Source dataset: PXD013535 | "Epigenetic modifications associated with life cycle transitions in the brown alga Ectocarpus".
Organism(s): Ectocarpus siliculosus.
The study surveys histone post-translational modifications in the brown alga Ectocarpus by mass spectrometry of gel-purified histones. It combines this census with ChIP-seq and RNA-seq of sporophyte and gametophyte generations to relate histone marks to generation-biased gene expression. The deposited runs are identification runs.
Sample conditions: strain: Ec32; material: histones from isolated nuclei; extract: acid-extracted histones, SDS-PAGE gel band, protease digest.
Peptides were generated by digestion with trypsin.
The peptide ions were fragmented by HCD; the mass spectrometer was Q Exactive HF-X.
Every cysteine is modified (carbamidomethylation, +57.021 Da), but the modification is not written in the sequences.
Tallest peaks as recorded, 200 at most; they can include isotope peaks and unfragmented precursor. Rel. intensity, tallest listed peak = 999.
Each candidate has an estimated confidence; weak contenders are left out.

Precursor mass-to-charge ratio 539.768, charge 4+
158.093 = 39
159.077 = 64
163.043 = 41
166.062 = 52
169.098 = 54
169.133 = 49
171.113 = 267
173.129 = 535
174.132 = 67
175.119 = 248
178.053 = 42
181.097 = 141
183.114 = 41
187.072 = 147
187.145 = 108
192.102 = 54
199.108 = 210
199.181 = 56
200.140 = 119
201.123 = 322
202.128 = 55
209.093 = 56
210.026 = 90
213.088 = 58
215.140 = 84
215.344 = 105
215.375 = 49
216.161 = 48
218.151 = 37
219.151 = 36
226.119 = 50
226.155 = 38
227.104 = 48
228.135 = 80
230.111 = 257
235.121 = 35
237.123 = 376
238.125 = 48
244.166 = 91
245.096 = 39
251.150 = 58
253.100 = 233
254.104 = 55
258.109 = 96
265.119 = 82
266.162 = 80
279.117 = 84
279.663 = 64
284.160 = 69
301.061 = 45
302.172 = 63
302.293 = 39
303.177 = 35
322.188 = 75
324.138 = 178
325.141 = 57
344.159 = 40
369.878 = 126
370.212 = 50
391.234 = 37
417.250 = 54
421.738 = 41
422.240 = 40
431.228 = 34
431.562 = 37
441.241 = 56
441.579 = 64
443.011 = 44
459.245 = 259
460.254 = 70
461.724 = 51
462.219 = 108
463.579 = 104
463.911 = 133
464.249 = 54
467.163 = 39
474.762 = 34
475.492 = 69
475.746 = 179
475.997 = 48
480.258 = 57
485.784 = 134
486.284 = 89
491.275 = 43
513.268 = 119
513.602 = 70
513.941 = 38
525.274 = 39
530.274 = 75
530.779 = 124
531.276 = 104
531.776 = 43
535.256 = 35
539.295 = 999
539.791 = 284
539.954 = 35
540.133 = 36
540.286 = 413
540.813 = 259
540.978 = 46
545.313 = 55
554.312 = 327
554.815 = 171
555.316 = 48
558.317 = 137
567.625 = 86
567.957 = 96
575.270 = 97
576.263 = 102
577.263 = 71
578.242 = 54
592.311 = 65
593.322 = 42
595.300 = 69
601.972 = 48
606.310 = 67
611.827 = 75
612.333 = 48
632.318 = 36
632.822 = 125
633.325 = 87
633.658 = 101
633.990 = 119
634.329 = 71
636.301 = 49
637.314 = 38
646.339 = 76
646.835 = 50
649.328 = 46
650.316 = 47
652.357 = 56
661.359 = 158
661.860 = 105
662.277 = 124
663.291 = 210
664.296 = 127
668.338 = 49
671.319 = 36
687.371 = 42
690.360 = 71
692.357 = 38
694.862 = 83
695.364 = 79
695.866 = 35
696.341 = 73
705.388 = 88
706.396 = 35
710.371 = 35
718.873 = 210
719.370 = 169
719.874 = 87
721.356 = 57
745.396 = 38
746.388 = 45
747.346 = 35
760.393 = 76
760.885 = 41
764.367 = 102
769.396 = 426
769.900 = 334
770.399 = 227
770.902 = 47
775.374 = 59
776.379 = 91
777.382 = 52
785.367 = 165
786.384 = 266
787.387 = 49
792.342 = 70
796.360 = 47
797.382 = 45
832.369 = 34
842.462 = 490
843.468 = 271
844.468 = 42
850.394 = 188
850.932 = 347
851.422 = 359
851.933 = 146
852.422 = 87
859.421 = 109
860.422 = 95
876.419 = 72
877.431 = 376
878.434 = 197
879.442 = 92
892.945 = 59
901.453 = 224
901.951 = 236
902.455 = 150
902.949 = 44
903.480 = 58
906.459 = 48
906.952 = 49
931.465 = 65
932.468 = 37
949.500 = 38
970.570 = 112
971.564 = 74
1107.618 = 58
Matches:
- AGEPTYTDVDHKGGGIVHFR	0.99
Calculated monoisotopic mass: 2155.0447 Da; Cleavages seen: 14 of 19; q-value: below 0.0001; Protein's organism: Ectocarpus siliculosus; Neutral mass: 2155.043 Da; Residues the ladder does not order: A1-E3, G13-I16
Interpreted peaks: y8 at 842.46, y14^2 at 769.40, y15^2 at 850.93, y14^2+i at 769.90, y10^2 at 554.31, y8+i at 843.47, y3 at 459.25, a3 at 230.11, y1 at 175.12, y16^2+i at 901.95, y14^2+2i at 770.40, y16^2 at 901.45, y13^2 at 718.87, y10^2+i at 554.82, y13^2+i at 719.37, y12^2 at 661.36, y16^2+2i at 902.46, y4 at 558.32, y9^2 at 485.78, y10^3 at 369.88, y14^3 at 513.27, y9 at 970.57, y12^2+i at 661.86, b3 at 258.11, y15^3+i at 567.96, y9^2+i at 486.28, y13^2+2i at 719.87, y15^3 at 567.63, int. GGI at 228.14, y14-H2O^2 at 760.39, y2 at 322.19, y11^2 at 611.83, y14^3+i at 513.60, y17^4 at 475.49, y12^3+i at 441.58, y4^2 at 279.66, y16-NH3^2 at 892.95, y10 at 1107.62, int. VDHK at 480.26, y12^3 at 441.24, y12-H2O^2 at 652.36, y10^3+i at 370.21, y11^2+i at 612.33, y10^2+2i at 555.32, y14^2+3i at 770.90, y16^2+3i at 902.95, y8+2i at 844.47, y8^2 at 421.74, y8^2+i at 422.24, y1-NH3 at 158.09, y14^3+2i at 513.94, y13-NH3^2 at 710.37